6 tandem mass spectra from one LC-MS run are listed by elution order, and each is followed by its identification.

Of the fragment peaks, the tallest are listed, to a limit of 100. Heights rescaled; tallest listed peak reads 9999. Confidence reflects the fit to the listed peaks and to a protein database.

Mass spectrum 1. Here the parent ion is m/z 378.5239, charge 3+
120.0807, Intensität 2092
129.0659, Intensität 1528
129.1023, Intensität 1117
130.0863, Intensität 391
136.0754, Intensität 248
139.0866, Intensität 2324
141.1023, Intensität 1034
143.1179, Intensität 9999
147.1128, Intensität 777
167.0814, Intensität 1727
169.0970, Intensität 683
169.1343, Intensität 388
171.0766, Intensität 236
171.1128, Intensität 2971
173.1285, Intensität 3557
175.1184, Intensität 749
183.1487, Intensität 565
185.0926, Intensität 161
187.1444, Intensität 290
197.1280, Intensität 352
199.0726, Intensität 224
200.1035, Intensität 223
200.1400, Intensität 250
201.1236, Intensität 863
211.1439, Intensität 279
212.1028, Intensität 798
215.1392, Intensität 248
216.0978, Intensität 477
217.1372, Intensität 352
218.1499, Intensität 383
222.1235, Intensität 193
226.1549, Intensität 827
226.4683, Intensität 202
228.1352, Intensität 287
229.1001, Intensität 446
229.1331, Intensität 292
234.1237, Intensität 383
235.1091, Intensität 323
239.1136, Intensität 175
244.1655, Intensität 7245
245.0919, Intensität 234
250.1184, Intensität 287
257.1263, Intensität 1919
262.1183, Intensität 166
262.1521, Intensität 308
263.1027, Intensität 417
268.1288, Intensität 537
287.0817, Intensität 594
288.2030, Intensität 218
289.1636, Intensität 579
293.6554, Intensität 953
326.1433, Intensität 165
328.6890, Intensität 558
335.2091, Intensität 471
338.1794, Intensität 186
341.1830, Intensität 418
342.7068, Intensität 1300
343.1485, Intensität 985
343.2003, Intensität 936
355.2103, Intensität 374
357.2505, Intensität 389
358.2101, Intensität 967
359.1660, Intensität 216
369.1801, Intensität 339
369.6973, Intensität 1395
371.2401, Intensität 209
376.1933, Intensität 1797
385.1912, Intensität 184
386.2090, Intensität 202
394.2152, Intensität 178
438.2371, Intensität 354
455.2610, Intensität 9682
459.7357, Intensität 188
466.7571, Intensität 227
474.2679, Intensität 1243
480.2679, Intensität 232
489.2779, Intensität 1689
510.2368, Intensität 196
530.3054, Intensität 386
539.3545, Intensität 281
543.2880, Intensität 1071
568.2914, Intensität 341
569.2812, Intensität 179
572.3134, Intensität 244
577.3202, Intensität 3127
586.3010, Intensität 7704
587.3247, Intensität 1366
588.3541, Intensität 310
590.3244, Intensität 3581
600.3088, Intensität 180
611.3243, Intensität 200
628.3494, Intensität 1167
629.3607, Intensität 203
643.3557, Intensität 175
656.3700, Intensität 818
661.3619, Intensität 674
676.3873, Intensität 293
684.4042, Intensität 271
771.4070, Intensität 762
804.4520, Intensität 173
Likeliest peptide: TNFDLSTHAK
Confidence in the match: probable, 90%
Fragment matches:
mz,ion
120.0807,immonium F
129.1023,y1-18
130.0863,y1-17
147.1128,y1
199.0726,b2-17
200.1400,y2-18
201.1236,y2-17
216.0978,b2
218.1499,y2
328.6890,y6^2
338.1794,y3-17
355.2103,y3
386.2090,y7^2
459.7357,y8^2
543.2880,y5
656.3700,y6
771.4070,y7

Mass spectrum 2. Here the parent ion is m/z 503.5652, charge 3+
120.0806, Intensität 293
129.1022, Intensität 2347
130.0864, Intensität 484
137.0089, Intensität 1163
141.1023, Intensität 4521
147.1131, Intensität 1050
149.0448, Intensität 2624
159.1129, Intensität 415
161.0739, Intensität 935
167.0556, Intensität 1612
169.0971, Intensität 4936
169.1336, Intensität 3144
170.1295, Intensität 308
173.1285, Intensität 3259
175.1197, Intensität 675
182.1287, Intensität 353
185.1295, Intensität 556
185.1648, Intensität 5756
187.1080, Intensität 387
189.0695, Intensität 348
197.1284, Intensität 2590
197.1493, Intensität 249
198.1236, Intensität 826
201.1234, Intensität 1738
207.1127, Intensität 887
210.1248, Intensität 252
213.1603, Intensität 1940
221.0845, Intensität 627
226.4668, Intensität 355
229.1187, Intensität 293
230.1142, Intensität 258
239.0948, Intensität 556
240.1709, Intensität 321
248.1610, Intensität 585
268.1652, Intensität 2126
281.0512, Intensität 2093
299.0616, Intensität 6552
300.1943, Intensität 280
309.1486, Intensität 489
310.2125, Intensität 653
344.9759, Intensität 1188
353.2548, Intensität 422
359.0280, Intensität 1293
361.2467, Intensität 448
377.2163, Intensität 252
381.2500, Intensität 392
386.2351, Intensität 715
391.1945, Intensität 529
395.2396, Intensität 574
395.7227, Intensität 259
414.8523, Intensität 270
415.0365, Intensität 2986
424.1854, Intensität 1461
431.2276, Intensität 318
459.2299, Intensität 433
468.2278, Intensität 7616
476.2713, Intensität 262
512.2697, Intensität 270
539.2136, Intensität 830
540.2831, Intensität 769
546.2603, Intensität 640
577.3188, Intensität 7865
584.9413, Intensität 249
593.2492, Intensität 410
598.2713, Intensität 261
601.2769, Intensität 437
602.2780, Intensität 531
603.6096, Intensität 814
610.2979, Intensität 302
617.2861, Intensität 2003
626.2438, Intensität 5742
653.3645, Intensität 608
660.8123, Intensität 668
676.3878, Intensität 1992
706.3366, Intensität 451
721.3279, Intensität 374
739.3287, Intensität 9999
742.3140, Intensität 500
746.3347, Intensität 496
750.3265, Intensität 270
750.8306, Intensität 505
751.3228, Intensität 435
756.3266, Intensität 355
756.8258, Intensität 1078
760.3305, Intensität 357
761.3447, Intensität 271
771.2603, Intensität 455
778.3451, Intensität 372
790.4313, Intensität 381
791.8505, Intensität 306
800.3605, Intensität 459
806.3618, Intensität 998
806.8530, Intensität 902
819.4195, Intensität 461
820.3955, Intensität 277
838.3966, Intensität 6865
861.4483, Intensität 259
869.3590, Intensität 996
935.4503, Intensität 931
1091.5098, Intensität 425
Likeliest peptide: GMTQDDAHIYTTR
Confidence in the match: probable, 90%
Fragment matches:
mz,ion
161.0739,a2
175.1197,y1
189.0695,b2
377.2163,y3
431.2276,y7^2
540.2831,y4
546.2603,y9^2
601.2769,y10-18^2
610.2979,y10^2
653.3645,y5
660.8123,y11^2
790.4313,y6
861.4483,y7
1091.5098,y9

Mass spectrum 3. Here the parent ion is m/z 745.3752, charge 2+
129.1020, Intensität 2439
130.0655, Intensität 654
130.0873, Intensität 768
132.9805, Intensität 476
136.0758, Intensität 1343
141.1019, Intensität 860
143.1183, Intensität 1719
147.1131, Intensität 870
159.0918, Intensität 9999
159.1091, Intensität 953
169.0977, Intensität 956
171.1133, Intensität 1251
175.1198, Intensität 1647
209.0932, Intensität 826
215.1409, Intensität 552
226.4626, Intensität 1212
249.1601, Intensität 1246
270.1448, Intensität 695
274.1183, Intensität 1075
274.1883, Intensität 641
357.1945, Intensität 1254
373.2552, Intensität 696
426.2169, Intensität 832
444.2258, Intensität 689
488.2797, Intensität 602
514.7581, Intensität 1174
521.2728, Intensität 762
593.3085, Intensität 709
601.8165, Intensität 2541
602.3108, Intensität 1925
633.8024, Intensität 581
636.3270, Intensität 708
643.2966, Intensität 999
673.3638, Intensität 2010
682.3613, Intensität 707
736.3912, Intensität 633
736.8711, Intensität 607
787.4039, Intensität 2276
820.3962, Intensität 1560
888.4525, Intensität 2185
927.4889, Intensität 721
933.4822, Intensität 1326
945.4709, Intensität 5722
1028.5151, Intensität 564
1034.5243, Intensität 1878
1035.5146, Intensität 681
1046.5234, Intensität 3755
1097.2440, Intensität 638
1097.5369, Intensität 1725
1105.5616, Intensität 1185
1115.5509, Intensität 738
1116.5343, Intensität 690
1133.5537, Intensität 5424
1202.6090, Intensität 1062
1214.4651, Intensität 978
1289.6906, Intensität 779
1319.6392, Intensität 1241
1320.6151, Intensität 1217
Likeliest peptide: AVWSTGTNGQDVVR
Confidence in the match: confident, 99%
Fragment matches:
mz,ion
143.1183,a2
159.0918,immonium W
171.1133,b2
175.1198,y1
274.1183,internal WS
274.1883,y2
357.1945,b3
373.2552,y3
426.2169,b4-18
444.2258,b4
488.2797,y4
514.7581,y10-18^2
673.3638,y6
736.8711,precursor-17^2
787.4039,y7
888.4525,y8
945.4709,y9
1028.5151,y10-18
1046.5234,y10
1115.5509,y11-18
1116.5343,y11-17
1133.5537,y11
1319.6392,y12

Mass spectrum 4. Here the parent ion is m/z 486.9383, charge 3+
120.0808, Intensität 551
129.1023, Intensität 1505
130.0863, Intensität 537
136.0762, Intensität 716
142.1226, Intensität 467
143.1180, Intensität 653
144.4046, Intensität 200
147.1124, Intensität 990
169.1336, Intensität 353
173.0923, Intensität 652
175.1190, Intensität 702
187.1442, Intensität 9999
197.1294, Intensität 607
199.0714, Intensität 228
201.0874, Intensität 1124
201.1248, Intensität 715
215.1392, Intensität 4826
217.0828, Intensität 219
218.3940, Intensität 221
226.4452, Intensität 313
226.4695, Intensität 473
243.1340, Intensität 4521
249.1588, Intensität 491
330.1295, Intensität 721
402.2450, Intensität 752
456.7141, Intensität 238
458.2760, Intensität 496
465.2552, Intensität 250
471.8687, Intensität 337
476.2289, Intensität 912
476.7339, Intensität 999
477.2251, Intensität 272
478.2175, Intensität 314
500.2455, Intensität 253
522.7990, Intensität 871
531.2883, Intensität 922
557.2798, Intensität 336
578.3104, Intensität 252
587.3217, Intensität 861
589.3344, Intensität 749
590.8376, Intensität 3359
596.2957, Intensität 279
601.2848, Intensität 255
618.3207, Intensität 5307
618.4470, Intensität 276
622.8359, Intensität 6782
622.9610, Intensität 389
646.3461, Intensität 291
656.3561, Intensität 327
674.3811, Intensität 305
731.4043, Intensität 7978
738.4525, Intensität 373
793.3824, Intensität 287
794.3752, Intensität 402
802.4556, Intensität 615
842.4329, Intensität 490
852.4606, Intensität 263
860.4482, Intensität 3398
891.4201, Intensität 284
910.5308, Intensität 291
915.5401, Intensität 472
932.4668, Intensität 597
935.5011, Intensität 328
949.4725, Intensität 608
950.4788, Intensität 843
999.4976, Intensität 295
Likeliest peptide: TIAEEIGRPVM[Oxidation]VK
Confidence in the match: confident, 99%
Fragment matches:
mz,ion
129.1023,y1-18
130.0863,y1-17
147.1124,y1
187.1442,a2
197.1294,b2-18
215.1392,b2
330.1295,internal AEE
458.2760,y8^2
522.7990,y9^2
578.3104,y10-18^2
587.3217,y10^2
589.3344,y5
590.8376,y11-64^2
622.8359,y11^2
802.4556,y7
852.4606,b8-18
915.5401,y8
950.4788,b9-17

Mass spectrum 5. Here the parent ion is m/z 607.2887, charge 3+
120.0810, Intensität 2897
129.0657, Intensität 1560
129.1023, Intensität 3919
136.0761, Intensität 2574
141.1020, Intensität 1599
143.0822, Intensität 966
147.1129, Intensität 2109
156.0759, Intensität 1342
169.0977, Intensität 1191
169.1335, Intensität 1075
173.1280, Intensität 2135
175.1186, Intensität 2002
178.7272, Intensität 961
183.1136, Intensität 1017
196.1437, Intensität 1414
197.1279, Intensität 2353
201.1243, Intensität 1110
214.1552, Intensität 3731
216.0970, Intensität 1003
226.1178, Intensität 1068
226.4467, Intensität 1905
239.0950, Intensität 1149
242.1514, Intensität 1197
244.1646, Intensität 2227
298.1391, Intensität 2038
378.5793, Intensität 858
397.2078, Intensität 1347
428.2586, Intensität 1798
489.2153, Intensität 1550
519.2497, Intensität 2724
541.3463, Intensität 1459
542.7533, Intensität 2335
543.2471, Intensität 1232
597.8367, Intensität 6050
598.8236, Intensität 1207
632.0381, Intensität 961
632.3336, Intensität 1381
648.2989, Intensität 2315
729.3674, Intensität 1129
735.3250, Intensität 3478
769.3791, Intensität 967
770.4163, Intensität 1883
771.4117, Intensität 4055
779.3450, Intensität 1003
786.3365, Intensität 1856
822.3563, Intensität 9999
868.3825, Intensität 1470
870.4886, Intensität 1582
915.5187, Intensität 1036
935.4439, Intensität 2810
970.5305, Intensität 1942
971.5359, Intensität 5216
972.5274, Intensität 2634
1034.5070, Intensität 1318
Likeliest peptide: AANMTPAEVLSSESQER
Confidence in the match: confident, 99%
Fragment matches:
mz,ion
143.0822,b2
175.1186,y1
298.1391,internal PAE
397.2078,internal PAEV
489.2153,b5
519.2497,y4
648.2989,y5
735.3250,y6
786.3365,b8
822.3563,y7
868.3825,b9-17
935.4439,y8
1034.5070,y9

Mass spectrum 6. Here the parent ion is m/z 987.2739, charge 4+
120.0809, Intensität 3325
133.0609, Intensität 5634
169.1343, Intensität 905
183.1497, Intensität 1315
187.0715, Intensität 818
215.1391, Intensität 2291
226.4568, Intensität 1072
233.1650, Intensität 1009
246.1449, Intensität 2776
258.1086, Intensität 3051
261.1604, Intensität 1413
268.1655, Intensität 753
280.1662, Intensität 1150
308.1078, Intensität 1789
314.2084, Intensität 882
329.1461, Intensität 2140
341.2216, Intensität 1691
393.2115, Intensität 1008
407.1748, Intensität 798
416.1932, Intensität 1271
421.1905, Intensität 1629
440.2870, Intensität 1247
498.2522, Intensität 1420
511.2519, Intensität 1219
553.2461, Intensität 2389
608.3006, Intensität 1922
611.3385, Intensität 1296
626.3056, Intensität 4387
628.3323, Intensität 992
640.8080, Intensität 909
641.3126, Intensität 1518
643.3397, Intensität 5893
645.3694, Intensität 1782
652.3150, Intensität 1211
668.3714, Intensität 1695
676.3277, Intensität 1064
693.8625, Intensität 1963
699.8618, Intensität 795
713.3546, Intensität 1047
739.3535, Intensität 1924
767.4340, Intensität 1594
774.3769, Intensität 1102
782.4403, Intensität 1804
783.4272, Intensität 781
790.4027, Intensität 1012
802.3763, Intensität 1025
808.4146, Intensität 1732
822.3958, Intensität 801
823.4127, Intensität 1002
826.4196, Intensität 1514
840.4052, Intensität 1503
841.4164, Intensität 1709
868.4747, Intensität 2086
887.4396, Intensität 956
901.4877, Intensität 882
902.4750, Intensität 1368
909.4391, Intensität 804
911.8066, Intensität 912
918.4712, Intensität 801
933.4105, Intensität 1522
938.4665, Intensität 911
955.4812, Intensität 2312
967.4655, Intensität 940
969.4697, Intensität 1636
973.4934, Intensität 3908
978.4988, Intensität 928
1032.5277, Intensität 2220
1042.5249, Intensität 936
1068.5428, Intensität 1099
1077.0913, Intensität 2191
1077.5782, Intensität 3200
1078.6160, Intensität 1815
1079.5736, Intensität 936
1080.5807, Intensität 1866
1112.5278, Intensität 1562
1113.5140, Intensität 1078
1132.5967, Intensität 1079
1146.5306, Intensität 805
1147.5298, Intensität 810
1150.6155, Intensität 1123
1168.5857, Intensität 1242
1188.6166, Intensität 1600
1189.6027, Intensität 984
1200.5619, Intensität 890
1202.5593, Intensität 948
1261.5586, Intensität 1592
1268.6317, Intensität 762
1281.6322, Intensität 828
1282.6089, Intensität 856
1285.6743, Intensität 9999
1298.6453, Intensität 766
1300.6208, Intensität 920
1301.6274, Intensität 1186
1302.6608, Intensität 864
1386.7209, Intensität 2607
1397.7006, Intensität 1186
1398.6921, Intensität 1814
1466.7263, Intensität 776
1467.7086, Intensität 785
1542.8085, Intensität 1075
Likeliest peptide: LVQVLDNPTTSPFGNPIPGLTELGVTPGVNTEDVSLVR
Confidence in the match: probable, 90%
Fragment matches:
mz,ion
120.0809,immonium F
268.1655,internal IPG
341.2216,b3
416.1932,internal PFGN
440.2870,b4
498.2522,internal PGLTE
611.3385,internal PGLTEL
643.3397,y12^2
693.8625,y13^2
782.4403,b7
1032.5277,y9
1150.6155,b11-18
1188.6166,y11
1268.6317,y12-17
1285.6743,y12
1386.7209,y13
1542.8085,y15

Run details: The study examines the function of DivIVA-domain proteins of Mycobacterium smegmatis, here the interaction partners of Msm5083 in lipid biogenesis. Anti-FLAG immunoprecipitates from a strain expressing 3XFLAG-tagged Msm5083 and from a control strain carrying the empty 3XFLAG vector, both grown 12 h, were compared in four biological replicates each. FLAG immunoprecipitation from cell lysates; reduction with TCEP, alkylation with iodoacetamide, trypsin digestion 16 h at 37 °C, C18 cleanup; LC-MS/MS on Orbitrap, Proteome Discoverer results. Recorded for this sample: organism: Mycobacterium smegmatis; material: cell lysate immunoprecipitate; treatment: anti-FLAG pull-down; time: 12 h growth. The sample was digested using trypsin. These are HCD spectra acquired on orbitrap.